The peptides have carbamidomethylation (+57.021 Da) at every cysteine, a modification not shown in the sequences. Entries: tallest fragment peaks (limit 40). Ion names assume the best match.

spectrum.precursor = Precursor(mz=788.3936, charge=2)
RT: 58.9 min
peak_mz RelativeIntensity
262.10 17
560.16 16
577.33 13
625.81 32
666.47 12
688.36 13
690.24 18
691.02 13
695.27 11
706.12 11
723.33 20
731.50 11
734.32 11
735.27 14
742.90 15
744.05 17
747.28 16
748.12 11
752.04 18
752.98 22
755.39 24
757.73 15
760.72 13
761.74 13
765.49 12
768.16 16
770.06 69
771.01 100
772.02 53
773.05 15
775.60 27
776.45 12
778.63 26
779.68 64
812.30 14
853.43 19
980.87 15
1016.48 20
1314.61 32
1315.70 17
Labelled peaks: {"y2": 262.10, "y5": 577.33, "y6": 690.24, "y7": 853.43, "y8": 1016.48, "y10^2": 625.81, "b5": 560.16, "b6": 723.33, "b11": 1314.61, "p-18^2": 779.68, "b11 M+1": 1315.70}
Peptide: [-17.0265]-QTIPHYYLTVDSR (99%)
PTMs: cyclisation to pyroglutamate on the N-terminus; Chemical formula: C72H106N18O22; Error: -0.2 ppm; Explained intensity: 30%; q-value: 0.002

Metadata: The sample was digested using trypsin. Precursor fragmentation: CID. Low-resolution MS/MS; allow 0.5 m/z on fragment masses.